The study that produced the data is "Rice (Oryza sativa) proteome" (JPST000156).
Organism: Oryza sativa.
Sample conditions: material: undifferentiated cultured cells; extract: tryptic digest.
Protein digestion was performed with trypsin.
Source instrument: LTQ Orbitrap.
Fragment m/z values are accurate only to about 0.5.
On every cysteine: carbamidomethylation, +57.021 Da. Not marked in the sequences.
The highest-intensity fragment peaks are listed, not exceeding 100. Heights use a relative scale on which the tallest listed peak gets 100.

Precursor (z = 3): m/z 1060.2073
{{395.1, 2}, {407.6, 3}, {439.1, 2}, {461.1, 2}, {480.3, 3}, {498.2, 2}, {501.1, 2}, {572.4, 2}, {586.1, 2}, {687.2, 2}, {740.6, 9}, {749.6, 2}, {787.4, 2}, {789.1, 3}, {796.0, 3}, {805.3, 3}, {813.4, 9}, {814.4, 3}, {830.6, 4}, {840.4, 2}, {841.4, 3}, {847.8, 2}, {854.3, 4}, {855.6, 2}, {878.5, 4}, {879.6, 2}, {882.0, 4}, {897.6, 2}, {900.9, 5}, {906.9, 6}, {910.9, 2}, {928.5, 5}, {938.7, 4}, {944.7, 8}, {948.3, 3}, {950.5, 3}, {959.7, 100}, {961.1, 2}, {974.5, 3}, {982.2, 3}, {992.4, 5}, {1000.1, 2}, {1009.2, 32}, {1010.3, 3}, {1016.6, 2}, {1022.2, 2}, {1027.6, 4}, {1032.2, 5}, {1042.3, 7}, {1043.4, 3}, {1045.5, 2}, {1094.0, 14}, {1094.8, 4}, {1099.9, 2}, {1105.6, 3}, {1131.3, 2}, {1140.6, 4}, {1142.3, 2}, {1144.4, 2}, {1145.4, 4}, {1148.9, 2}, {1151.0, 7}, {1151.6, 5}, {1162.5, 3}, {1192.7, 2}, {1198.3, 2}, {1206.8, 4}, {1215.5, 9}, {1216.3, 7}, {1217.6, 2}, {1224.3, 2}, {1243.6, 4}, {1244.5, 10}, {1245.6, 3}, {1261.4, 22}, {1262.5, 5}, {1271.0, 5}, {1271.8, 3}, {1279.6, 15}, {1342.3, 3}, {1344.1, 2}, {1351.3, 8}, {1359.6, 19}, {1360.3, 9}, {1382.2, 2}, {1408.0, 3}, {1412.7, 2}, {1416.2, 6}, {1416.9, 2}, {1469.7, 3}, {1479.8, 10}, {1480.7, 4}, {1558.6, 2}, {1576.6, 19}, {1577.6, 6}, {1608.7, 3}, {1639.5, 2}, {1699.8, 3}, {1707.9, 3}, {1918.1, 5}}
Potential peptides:
1) YAIICQENGLVPIVEPEILVDGSHDIER	secure, 99%
Formula: C140H224N36O46S; Monoisotopic mass: 3177.6016 Da; Precursor error: -0.5 ppm; Backbone bonds with an ion: 15 of 27; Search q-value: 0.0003; Organism: Oryza sativa; Order not shown by the fragments: Y1-I3, G9-L10, P12-I13, P16-I18, G22-R28
Identified fragments: 813.4 [y_7], 928.5 [y_8], 1027.6 [y_9], 1140.6 [y_10], 1479.8 [y_13], 740.6 [y_13++], 1608.7 [y_14], 1707.9 [y_15], 1918.1 [y_17], 959.7 [y_17++], 1009.2 [y_18++], 1094.0 [y_20++], 1215.5 [y_22++], 1279.6 [y_23++], 1359.6 [y_24++], 1416.2 [y_25++], 878.5 [b_7], 992.4 [b_8], 1162.5 [b_10], 1261.4 [b_11], 1699.8 [b_15], 974.5 [b_8-H2O], 1243.6 [b_11-H2O], 1244.5 [b_11-NH3], 814.4 [y_7 iso1], 879.6 [b_7 iso1], 1245.6 [b_11-NH3 iso1], 1262.5 [b_11 iso1], 1480.7 [y_13 iso1]